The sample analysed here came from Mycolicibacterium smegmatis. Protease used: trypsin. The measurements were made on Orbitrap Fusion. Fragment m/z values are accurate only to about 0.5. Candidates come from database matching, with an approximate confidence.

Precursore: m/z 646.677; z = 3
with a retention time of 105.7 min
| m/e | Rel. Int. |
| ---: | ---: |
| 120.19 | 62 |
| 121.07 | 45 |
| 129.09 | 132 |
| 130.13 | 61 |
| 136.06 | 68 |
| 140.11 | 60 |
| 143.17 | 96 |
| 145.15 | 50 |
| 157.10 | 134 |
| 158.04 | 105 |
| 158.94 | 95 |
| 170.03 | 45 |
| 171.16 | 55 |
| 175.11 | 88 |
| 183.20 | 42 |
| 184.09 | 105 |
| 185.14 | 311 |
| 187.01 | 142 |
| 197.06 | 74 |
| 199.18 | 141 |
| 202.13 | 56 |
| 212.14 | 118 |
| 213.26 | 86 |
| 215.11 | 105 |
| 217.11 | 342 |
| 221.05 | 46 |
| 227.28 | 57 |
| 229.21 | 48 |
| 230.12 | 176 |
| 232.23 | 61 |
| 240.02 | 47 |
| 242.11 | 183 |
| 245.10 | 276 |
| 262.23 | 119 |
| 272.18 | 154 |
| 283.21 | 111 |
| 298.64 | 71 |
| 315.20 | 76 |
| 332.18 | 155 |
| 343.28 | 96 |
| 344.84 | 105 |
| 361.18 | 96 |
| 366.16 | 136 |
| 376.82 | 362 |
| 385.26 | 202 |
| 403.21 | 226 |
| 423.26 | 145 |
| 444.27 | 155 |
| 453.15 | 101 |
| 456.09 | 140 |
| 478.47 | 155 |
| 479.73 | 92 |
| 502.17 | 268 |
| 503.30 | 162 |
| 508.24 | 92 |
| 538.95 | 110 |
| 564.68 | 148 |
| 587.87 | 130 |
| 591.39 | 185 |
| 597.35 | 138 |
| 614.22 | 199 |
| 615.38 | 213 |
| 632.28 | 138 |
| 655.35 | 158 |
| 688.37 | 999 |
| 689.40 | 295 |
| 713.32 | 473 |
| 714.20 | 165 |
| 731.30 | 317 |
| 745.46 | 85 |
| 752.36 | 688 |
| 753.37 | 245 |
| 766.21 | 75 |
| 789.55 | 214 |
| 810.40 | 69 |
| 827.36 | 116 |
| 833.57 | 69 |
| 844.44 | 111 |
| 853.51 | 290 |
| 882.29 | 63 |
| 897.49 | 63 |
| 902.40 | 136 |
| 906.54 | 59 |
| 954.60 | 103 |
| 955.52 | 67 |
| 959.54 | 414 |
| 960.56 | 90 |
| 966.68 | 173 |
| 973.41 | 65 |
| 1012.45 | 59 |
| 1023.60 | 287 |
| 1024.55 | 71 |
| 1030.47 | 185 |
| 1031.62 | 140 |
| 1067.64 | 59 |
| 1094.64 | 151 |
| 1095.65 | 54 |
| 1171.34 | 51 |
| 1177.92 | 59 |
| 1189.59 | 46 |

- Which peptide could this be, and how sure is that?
  QTPFSAVIAGLTPFM(ox)VSR [confident]

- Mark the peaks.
  - 752.36: y6
- 713.32: b7-18
- 376.82: y6(2+)
- 731.30: b7
- 853.51: y7
- 1023.60: y9
- 753.37: y6 iso1
- 789.55: b15(2+)
- 230.12: b2
- 966.68: y8
- 714.20: b7-18 iso1
- 655.35: y5
- 1094.64: y10
- 632.28: b6
- 157.10: y1-18
- 262.23: y2
- 212.14: b2-18
- 844.44: b8
- 343.28: y3-18
- 361.18: y3
- 508.24: y4
- 175.11: y1
- 1024.55: y9 iso1
- 897.49: b9-18
- 120.19: imm(F)
- 1067.64: b11-18
- 202.13: a2
- 1095.65: y10 iso1

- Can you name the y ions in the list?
  y1, y2, y3, y4, y5, y6, y7, y8, y9 and y10.